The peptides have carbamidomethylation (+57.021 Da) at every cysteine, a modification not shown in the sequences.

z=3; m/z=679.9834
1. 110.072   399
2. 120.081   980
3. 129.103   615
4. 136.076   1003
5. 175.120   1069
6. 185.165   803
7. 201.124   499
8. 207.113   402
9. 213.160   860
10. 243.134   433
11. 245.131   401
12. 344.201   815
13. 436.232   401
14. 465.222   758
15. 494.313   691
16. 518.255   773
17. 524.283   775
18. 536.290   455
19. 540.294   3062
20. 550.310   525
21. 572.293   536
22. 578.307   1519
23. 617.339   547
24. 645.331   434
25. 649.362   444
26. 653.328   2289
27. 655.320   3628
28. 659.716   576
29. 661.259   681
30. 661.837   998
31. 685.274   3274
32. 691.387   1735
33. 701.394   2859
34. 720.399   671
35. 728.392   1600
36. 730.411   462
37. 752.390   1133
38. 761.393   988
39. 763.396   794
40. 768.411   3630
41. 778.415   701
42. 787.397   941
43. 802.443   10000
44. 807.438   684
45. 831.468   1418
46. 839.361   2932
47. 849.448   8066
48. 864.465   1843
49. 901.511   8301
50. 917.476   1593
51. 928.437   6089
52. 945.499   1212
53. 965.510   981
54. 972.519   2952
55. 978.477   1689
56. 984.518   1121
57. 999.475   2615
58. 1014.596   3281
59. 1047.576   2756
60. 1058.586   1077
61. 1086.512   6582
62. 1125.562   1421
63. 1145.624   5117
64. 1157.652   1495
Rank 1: APEASDNPGLSACIDFFAR
Confidence in the match: very high
PTMs: only the fixed ones | Elemental formula: C88H132N24O30S | Calculated mass: 2036.9262 Da | Mass error: +1.1 ppm | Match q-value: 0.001 | Order taken from the database: A1-N7, P8-G9, F16-A18
Labelled peaks:
1. 110.072   399 <?>
2. 120.081   980 <imm(F)>
3. 129.103   615 <?>
4. 136.076   1003 <?>
5. 175.120   1069 <y1>
6. 185.165   803 <?>
7. 201.124   499 <?>
8. 207.113   402 <?>
9. 213.160   860 <?>
10. 243.134   433 <?>
11. 245.131   401 <?>
12. 344.201   815 <?>
13. 436.232   401 <?>
14. 465.222   758 <?>
15. 494.313   691 <?>
16. 518.255   773 <?>
17. 524.283   775 <?>
18. 536.290   455 <?>
19. 540.294   3062 <y4>
20. 550.310   525 <?>
21. 572.293   536 <?>
22. 578.307   1519 <?>
23. 617.339   547 <?>
24. 645.331   434 <?>
25. 649.362   444 <?>
26. 653.328   2289 <?>
27. 655.320   3628 <y5>
28. 659.716   576 <?>
29. 661.259   681 <?>
30. 661.837   998 <?>
31. 685.274   3274 <b7>
32. 691.387   1735 <?>
33. 701.394   2859 <?>
34. 720.399   671 <?>
35. 728.392   1600 <?>
36. 730.411   462 <?>
37. 752.390   1133 <?>
38. 761.393   988 <?>
39. 763.396   794 <?>
40. 768.411   3630 <y6>
41. 778.415   701 <?>
42. 787.397   941 <?>
43. 802.443   10000 <?>
44. 807.438   684 <?>
45. 831.468   1418 <?>
46. 839.361   2932 <b9>
47. 849.448   8066 <?>
48. 864.465   1843 <?>
49. 901.511   8301 <?>
50. 917.476   1593 <?>
51. 928.437   6089 <y7>
52. 945.499   1212 <?>
53. 965.510   981 <?>
54. 972.519   2952 <?>
55. 978.477   1689 <?>
56. 984.518   1121 <?>
57. 999.475   2615 <y8>
58. 1014.596   3281 <?>
59. 1047.576   2756 <?>
60. 1058.586   1077 <?>
61. 1086.512   6582 <y9>
62. 1125.562   1421 <?>
63. 1145.624   5117 <?>
64. 1157.652   1495 <?>

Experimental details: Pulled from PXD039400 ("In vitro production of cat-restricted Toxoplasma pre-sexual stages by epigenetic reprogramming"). The study's record names Homo sapiens and Toxoplasma gondii RH. Sample conditions: strain: RH AP2XII-1 mAID / AP2XI-2 mAID; material: infected human foreskin fibroblast cells; genotype: AP2XII-1 and AP2XI-2 conditional double knockdown (auxin-inducible degron); treatment: indole-3-acetic acid (AP2 depletion); time: 48 h; medium: DMEM with 10% fetal bovine serum. Cleavage enzyme: trypsin. The instrument was Q Exactive HF.